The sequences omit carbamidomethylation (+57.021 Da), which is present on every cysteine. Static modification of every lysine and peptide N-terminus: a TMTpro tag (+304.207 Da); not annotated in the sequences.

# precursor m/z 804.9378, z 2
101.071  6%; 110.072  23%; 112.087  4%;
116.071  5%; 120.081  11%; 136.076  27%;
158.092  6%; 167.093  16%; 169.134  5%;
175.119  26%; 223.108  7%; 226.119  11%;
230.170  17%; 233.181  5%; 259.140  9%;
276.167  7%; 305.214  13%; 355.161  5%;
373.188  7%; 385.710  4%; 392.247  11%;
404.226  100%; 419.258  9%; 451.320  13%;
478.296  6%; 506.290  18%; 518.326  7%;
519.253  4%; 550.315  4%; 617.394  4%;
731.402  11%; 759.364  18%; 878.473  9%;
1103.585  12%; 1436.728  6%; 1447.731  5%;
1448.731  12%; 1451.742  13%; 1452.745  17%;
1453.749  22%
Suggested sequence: SNPQFIVDGATR (confidence 99%)
Modifications: only the fixed ones
Formula: C64[13C]7H114N18[15N]2O22
Error: +1.1 ppm
Share of listed intensity explained: 53%
Bond coverage: 8 of 11
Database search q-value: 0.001
Species: Homo sapiens
Precursor neutral mass: 1607.861 Da
Cleavage: one end was not made by the enzyme
Fragment matches: 101.071 is imm Q | 112.087 is imm R-NH3 | 120.081 is imm F | 158.092 is y1-NH3 | 175.119 is y1 | 226.119 is internal PQ | 259.140 is y2-NH3 | 276.167 is y2 | 305.214 is intact tag | 373.188 is internal PQF | 392.247 is b1 | 404.226 is y4 | 478.296 is a2 | 506.290 is b2 | 519.253 is y5 | 731.402 is b4 | 878.473 is b5 | 1103.585 is y10

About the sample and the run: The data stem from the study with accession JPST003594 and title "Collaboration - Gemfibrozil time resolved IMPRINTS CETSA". The specimen is from Homo sapiens. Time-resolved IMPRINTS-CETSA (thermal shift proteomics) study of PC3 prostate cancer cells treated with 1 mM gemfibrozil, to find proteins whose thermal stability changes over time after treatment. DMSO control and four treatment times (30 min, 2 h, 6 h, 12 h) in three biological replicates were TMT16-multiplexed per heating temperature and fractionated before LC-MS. Recorded for this sample: strain: PC3; fraction: 7. Protease: trypsin. Measured on Q Exactive (HCD).